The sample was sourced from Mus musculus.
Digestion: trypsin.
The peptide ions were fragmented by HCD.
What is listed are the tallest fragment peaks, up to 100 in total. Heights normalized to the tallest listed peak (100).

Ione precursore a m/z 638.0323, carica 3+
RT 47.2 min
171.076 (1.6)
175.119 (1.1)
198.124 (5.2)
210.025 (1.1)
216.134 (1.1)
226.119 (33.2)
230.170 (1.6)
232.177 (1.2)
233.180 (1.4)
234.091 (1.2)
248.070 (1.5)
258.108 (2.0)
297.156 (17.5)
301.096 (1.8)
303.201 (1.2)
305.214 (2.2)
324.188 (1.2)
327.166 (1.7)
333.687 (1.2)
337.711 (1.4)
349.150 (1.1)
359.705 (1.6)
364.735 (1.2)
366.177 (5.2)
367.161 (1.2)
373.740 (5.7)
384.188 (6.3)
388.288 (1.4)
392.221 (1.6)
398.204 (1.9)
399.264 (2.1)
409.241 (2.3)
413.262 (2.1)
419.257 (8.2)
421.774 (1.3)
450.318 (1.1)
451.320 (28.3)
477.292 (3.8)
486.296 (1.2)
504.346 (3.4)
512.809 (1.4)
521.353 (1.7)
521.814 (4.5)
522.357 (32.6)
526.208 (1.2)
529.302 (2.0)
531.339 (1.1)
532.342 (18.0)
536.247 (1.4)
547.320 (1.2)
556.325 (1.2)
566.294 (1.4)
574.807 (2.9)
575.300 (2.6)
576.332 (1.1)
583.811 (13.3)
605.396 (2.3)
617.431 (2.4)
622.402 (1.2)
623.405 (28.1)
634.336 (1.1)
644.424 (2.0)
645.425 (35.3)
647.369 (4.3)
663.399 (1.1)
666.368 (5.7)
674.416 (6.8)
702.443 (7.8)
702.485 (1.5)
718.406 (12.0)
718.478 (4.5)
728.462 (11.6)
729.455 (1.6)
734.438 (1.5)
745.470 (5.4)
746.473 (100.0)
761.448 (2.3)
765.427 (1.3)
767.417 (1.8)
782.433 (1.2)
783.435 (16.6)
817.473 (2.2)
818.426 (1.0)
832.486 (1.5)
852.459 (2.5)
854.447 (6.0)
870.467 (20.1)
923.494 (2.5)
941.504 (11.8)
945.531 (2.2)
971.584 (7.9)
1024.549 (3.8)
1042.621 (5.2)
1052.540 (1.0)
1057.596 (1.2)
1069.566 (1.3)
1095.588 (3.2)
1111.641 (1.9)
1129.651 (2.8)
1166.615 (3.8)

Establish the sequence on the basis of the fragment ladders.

The uncharged mass of the precursor at m/z 638.0323 (3+) is 1911.075 Da.

From a start of water plus a proton (19.018), the y ions read from the C-terminal end:
y1 451.320: +432.302 = K(+304.21)
y2 522.357: +71.037 = A
y3 623.405: +101.048 = T
y4 783.435: +160.030 = C(+57.02)
y5 870.467: +87.032 = S
y6 941.504: +71.037 = A
y7 1069.566: +128.062 = Q
y8 1166.615: +97.049 = P
From the end of the y ladder to the whole peptide (MH+): 745.47 = an unresolved gap

b series from the N-terminal end, starting value H+ (1.007):
b1 419.257: +418.250 = N with the terminal +304.21
b2 532.342: +113.085 = L/I
b3 645.425: +113.083 = L/I
b4 746.473: +101.048 = T
b6 971.584: +225.111 = a gap that fits P + Q (order open)
b7 1042.621: +71.037 = A
b8 1129.651: +87.030 = S

The matching peptide is [TMTpro]-NLLTPQASC[Carbamidomethyl]TAK[TMTpro]; 1911.074 Da is its calculated mass. Telling L from I takes more than these masses.

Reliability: very high
Fragment ions:
198.12	int. PQ-CO
226.12	int. PQ
248.07	int. SC[Carbamidomethyl]
297.16	int. PQA
303.20	y3-H2O++
305.21	tag ion
327.17	int. TPQ
384.19	int. PQAS
392.22	y4++
398.20	int. TPQA
419.26	b1
451.32	y1
504.35	a2
522.36	y2
532.34	b2
574.81	y8-H2O++
575.30	y8-NH3++
583.81	y8++
605.40	y3-H2O
617.43	a3
623.41	y3
634.34	y9++
645.43	b3
718.48	a4
728.46	b4-H2O
746.47	b4
765.43	y4-H2O
783.44	y4
852.46	y5-H2O
870.47	y5
923.49	y6-H2O
941.50	y6
971.58	b6
1042.62	b7
1052.54	y7-NH3
1069.57	y7
1111.64	b8-H2O
1129.65	b8
1166.62	y8